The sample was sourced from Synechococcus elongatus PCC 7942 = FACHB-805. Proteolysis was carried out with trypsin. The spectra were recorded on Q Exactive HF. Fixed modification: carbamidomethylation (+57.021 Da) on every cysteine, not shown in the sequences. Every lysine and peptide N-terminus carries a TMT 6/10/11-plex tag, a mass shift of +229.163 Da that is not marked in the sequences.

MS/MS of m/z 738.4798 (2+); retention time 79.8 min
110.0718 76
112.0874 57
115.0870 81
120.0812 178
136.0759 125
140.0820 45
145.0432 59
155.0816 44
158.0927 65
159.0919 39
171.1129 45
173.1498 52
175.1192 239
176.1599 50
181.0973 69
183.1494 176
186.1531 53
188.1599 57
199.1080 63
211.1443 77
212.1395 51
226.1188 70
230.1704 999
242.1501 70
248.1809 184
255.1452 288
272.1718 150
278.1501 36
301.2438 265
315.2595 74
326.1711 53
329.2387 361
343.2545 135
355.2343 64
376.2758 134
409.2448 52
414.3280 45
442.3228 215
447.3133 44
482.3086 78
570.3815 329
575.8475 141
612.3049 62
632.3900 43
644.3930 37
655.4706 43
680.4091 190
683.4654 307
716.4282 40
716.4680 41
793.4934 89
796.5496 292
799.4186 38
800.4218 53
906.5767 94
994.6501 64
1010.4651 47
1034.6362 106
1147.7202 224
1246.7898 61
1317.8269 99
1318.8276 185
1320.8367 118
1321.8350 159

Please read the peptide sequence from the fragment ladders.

The precursor is at m/z 738.4798, its charge is 2+, and its neutral mass is 1474.945 Da.

Start at 19.018 (water plus a proton) and follow the y series from the C-terminus:
y1 175.1192: +156.1014 = R
y2 272.1718: +97.0526 = P
y4 482.3086: +210.1368 = a gap, perhaps L/I + P
y6 680.4091: +198.1005 = a gap, perhaps P + T
y7 793.4934: +113.0843 = L/I
y8 906.5767: +113.0833 = L/I
y9 1034.6362: +128.0595 = Q
y10 1147.7202: +113.0840 = L/I
Remaining mass between the last y ion and MH+: 328.23 = V with the terminal +229.16

b series, reading in from the N-terminus, initial value a proton (1.007):
b1 329.2387: +328.2314 = V with the terminal +229.16
b2 442.3228: +113.0841 = L/I
b3 570.3815: +128.0587 = Q
b4 683.4654: +113.0839 = L/I
b5 796.5496: +113.0842 = L/I
b7 994.6501: +198.1005 = a gap, perhaps P + T

That gives VLQLL[198.1005][210.1368]PR; these steps do not settle the rest. L = Leu or Ile.

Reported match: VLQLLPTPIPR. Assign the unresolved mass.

- PT: calculated 198.100, observed 198.1005
- PI: calculated 210.137, observed 210.1368
The peptide's calculated mass is 1474.944 Da.

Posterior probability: 99%
Peaks accounted for: [(112.0874, "Imm-R-NH3"), (158.0927, "y1-NH3"), (171.1129, "internal PT-CO"), (175.1192, "y1"), (181.0973, "internal PT-H2O"), (183.1494, "internal LP-CO"), (199.1080, "internal PT"), (211.1443, "internal LP"), (230.1704, "intact tag"), (242.1501, "internal LQ"), (255.1452, "y2-NH3"), (272.1718, "y2"), (301.2438, "a1"), (329.2387, "b1"), (355.2343, "internal LQL"), (409.2448, "internal LPTP"), (414.3280, "a2"), (442.3228, "b2"), (482.3086, "y4"), (570.3815, "b3"), (655.4706, "a4"), (680.4091, "y6"), (683.4654, "b4"), (793.4934, "y7"), (796.5496, "b5"), (906.5767, "y8"), (994.6501, "b7"), (1034.6362, "y9"), (1147.7202, "y10")]